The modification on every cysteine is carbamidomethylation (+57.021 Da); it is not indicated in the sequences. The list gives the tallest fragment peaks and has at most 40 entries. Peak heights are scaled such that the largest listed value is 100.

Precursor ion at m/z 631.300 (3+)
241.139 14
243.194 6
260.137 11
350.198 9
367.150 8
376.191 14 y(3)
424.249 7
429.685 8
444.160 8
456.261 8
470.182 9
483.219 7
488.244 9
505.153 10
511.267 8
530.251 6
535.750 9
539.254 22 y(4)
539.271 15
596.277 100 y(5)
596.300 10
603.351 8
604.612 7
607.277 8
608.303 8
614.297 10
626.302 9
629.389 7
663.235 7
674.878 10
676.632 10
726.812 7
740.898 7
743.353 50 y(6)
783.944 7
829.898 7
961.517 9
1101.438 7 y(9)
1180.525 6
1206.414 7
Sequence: KLVTWYDNEFGYSNR
How sure: 90%
Modified residues: none
Chemical formula: C87H122N22O26
Matched intensity: 40%
Cleavages seen: 5 of 14
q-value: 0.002
Precursor neutral mass: 1890.878 Da
Termini: one end was not made by the enzyme
Residues the ladder does not order: K1-Y6, D7-E9, S13-R15

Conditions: Conditions of this sample: extract: PBS wash with protease inhibitors. The proteins had been digested by trypsin. Which instrument? timsTOF Pro.